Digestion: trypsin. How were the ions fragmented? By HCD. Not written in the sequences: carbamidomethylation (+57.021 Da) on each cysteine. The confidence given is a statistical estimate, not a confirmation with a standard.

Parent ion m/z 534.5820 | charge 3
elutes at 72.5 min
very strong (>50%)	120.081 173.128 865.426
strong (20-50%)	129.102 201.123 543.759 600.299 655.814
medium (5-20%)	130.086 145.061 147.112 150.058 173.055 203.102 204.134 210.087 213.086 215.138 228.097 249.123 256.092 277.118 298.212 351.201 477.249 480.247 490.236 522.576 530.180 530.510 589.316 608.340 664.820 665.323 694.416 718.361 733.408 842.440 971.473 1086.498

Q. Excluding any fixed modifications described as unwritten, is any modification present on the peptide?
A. No modification to report.

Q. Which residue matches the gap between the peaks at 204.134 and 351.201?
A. A difference of 147.067 is observed; it matches phenylalanine (F), residue mass 147.068.

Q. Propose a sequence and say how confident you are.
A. DGTELDESFKEFGK - near certain, 99%

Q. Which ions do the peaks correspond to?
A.
ion	m/z
y1	147.112
y2	204.134
y3	351.201
y4	480.247
y5	608.340
y7	842.440
y8	971.473
y9	1086.498
y9++	543.759
y10++	600.299
y11++	664.820
b2	173.055
y1-H2O	129.102
y1-NH3	130.086
y11-H2O++	655.814
b3-H2O	256.092
a2	145.061
int(EF-CO)	249.123
int(EF)	277.118
F immonium	120.081
y11++ M+1	665.323

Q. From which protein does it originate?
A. Ataxin-7 (ATXN7, O15265), residues 108 to 121.

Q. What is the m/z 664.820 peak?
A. The ion at m/z 664.820 is y11++, corresponding to the last 11 residues (ELDESFKEFGK), charge 2+.